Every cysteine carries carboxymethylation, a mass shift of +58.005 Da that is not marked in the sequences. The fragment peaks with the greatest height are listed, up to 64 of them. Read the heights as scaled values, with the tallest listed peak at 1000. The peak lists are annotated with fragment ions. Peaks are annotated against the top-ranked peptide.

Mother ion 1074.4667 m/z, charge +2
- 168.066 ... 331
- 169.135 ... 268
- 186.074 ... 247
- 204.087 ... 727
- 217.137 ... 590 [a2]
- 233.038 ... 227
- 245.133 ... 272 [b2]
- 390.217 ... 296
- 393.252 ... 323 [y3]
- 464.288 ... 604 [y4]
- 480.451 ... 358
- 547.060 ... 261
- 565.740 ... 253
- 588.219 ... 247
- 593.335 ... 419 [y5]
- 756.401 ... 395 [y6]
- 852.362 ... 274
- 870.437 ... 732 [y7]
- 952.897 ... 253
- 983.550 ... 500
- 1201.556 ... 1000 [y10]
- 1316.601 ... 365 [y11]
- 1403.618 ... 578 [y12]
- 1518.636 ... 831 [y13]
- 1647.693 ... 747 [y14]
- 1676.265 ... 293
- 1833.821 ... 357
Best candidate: LMAGQEDSN[Deamidated]GCINYEAFVK, probability 98%
Modified residues: deamidation on N9
Monoisotopic mass: 2146.9187 Da
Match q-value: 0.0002
Observed mass: 2146.919 Da

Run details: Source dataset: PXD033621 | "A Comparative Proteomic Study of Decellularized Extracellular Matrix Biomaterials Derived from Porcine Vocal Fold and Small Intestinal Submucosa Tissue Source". Sampled organism(s): Sus scrofa. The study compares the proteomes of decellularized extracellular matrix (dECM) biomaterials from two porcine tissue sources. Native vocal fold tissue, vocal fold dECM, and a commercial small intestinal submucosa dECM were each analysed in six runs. Conditions of this sample: material: vocal fold; treatment: decellularized. Protease: trypsin. What were the spectra measured on? Orbitrap Fusion.